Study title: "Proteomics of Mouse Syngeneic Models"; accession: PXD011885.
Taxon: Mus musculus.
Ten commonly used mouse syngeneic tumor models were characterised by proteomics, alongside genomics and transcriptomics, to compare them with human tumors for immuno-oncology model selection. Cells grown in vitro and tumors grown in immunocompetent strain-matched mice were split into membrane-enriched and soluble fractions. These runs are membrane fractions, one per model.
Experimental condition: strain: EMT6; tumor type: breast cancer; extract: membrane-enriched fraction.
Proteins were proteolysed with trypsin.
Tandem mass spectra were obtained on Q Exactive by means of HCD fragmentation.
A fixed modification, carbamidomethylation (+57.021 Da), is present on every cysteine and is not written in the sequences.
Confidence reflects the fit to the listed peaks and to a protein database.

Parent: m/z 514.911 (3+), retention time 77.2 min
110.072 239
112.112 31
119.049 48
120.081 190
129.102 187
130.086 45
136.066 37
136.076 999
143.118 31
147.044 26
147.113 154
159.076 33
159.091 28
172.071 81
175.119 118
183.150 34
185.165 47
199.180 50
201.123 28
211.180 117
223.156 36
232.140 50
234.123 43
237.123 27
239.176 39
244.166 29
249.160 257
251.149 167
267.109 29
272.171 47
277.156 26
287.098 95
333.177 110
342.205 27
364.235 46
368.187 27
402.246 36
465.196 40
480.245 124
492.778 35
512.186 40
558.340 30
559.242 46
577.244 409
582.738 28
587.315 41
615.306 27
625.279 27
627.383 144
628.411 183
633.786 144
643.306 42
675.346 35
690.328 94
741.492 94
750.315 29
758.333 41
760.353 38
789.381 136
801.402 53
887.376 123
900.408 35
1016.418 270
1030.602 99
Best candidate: YLLHEEDYFGEK
Match confidence: secure
PTMs: none
Monoisotopic mass: 1541.7038 Da
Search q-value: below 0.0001
Residues the ladder does not order: G10-E11
Annotated peaks:
ion	m/z
imm(Y)	136.076
y9 2+	577.244
y8	1016.418
a2	249.160
imm(H)	110.072
imm(F)	120.081
y1-H2O	129.102
int. LH	251.149
y1	147.113
y10 2+	633.786
y4	480.245
y7	887.376
y3	333.177
y11 2+	690.328
int. LLH	364.235
y1-NH3	130.086
y5	643.306
y6	758.333
int. LH-CO	223.156
b7	900.408
int. HE	267.109
b10-H2O 2+	625.279
b2	277.156